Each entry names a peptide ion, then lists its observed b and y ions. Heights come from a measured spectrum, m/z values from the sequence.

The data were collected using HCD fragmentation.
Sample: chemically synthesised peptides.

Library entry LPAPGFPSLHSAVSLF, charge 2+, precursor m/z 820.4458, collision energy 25
166.086,37 "y1"
211.144,295 "b2"
279.170,95 "y2"
282.181,434 "b3"
366.202,68 "y3"
379.234,25 "b4"
436.255,21 "b5"
465.271,41 "y4"
509.279,72 "b10++"
529.287,4 "y10++"
536.308,16 "y5"
552.795,182 "b11++"
583.324,251 "b6"
588.314,615 "b12++"
623.340,39 "y6"
637.848,1000 "b13++"
679.859,570 "y13++"
681.364,824 "b14++"
715.377,105 "y14++"
737.906,362 "b15++"
760.399,87 "y7"
763.904,266 "y15++"
767.409,21 "b8"
873.483,13 "y8"
880.493,61 "b9"
960.515,11 "y9"
1017.552,108 "b10"
1057.568,294 "y10"
1104.584,48 "b11"
1175.621,104 "b12"
1204.636,28 "y11"
1261.658,53 "y12"
1274.689,117 "b13"
1358.710,448 "y13"
1361.721,36 "b14"
1429.747,156 "y14"
1474.805,5 "b15"
1526.800,12 "y15"

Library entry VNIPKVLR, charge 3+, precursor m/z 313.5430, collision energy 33
175.119,271 "y1"
214.119,60 "b2"
258.187,20 "y4++"
288.203,147 "y2"
306.713,269 "y5++"
387.271,334 "y3"
515.366,394 "y4"
612.419,1000 "y5"

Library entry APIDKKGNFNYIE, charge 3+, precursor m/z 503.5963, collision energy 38
148.060,1000 "y1"
169.097,322 "b2"
261.145,54 "y2"
282.181,47 "b3"
397.208,68 "b4"
412.735,7 "b8++"
486.269,55 "b9++"
525.303,29 "b5"
543.291,163 "b10++"
624.822,35 "b11++"
824.462,28 "b8"
971.531,27 "b9"
1085.574,21 "b10"

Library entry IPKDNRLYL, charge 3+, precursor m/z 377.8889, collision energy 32
132.102,162 "y1"
211.144,13 "b2"
295.165,85 "y2"
362.709,149 "b6++"
419.251,10 "b7++"
461.261,194 "y7++"
500.782,21 "b8++"
509.788,311 "y8++"
564.350,33 "y4"
678.393,583 "y5"
724.410,72 "b6"
793.420,1000 "y6"
921.515,602 "y7"

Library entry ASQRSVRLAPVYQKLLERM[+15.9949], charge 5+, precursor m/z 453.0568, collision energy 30
159.076,13 "b2"
166.053,36 "y1"
222.122,8 "b4++"
300.179,8 "b8+++"
322.154,19 "y2"
323.858,54 "b9+++"
339.186,5 "y5++"
366.199,12 "y8+++"
393.222,33 "b7++"
403.234,40 "y6++"
431.573,10 "y10+++"
449.764,97 "b8++"
451.197,64 "y3"
455.252,5 "y11+++"
467.263,33 "y7++"
485.283,1000 "b9++"
533.809,53 "b10++"
548.795,223 "y8++"
564.281,125 "y4"
566.665,5 "b15+++"
583.344,153 "b11++"
598.329,18 "y9++"
646.855,8 "y10++"
647.374,6 "b17+++"
664.875,11 "b12++"
677.365,119 "y5"
728.905,11 "b13++"
805.460,72 "y6"
933.519,5 "y7"

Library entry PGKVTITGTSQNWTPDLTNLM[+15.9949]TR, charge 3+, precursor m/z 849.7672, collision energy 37
155.081,132 "b2"
175.119,204 "y1"
242.150,40 "b5++"
276.167,155 "y2"
283.176,737 "b3"
382.245,560 "b4"
423.202,82 "y3"
471.766,68 "b10++"
483.293,272 "b5"
536.286,120 "y4"
538.774,120 "y9++"
592.817,109 "b12++"
596.377,339 "b6"
650.329,200 "y5"
697.424,180 "b7"
751.377,336 "y6"
754.446,69 "b8"
855.493,128 "b9"
864.461,390 "y7"
979.488,254 "y8"
1070.584,211 "b11"
1076.541,1000 "y9"
1177.588,136 "y10"
1184.627,175 "b12"
1363.667,52 "y11"

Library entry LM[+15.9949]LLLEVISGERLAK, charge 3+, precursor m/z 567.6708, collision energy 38
147.113,148 "y1"
218.150,75 "y2"
244.171,15 "y4++"
261.127,1000 "b2"
331.234,38 "y3"
337.203,26 "y6++"
374.211,666 "b3"
380.719,164 "y7++"
437.261,122 "y8++"
486.795,72 "y9++"
487.295,160 "b4"
551.317,68 "y10++"
600.379,48 "b5"
607.859,97 "y11++"
664.401,56 "y12++"
673.399,283 "y6"
720.943,49 "y13++"
729.422,61 "b6"
742.431,54 "b13++"
760.431,952 "y7"
794.461,11 "y14++"
828.490,20 "b7"
873.515,467 "y8"
972.584,243 "y9"
1085.627,10 "b10"
1101.626,200 "y10"
1214.710,135 "y11"
1327.794,30 "y12"

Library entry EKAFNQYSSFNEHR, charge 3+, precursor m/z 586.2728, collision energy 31
156.593,42 "y2++"
175.119,419 "y1"
258.145,93 "b2"
278.135,78 "y4++"
312.178,415 "y2"
329.182,174 "b3"
351.670,180 "y5++"
359.680,44 "b6++"
395.186,160 "y6++"
438.702,209 "y7++"
441.211,241 "b7++"
441.220,241 "y3"
520.233,142 "y8++"
528.243,49 "b9++"
555.263,816 "y4"
584.263,80 "y9++"
590.293,98 "b5"
641.284,181 "y10++"
702.332,486 "y5"
714.818,113 "y11++"
718.352,227 "b6"
750.337,254 "y12++"
789.364,650 "y6"
814.384,46 "y13++"
876.396,1000 "y7"
1039.459,258 "y8"

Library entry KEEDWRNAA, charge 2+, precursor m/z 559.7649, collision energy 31
161.092,21 "y2"
258.145,62 "b2"
275.135,13 "y3"
387.187,42 "b3"
422.701,20 "b6++"
431.236,64 "y4"
479.723,38 "b7++"
502.214,156 "b4"
515.241,101 "b8++"
617.315,814 "y5"
688.294,12 "b5"
732.342,230 "y6"
861.385,663 "y7"
990.428,1000 "y8"

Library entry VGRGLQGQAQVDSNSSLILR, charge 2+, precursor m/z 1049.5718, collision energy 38
157.097,29 "b2"
175.119,688 "y1"
288.203,122 "y2"
313.198,163 "b3"
370.220,68 "b4"
401.287,61 "y3"
483.304,75 "b5"
498.273,101 "b10++"
514.371,41 "y4"
547.807,46 "b11++"
552.306,26 "y10++"
601.403,59 "y5"
605.320,66 "b12++"
611.362,160 "b6"
648.836,27 "b13++"
668.384,75 "b7"
688.435,98 "y6"
705.858,29 "b14++"
749.374,65 "b15++"
796.442,144 "b8"
802.478,49 "y7"
867.480,137 "b9"
889.510,1000 "y8"
971.527,30 "y18++"
995.538,167 "b10"
1004.537,198 "y9"
1094.607,117 "b11"
1103.605,148 "y10"
1209.633,693 "b12"
1231.664,146 "y11"
1296.666,49 "b13"
1302.701,232 "y12"
1410.708,47 "b14"
1430.760,39 "y13"
1487.781,203 "y14"
1584.772,33 "b16"
1615.840,65 "y15"
1697.857,42 "b17"
1785.945,74 "y17"

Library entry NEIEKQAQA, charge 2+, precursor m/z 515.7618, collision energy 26
218.114,122 "y2"
244.093,1000 "b2"
289.151,35 "y3"
357.177,312 "b3"
371.690,19 "b6++"
394.219,56 "y7++"
407.209,94 "b7++"
417.209,46 "y4"
458.740,9 "y8++"
471.238,103 "b8++"
486.219,80 "b4"
545.304,208 "y5"
614.314,18 "b5"
674.347,602 "y6"
742.373,86 "b6"
787.431,893 "y7"
813.410,229 "b7"
916.473,22 "y8"
941.469,17 "b8"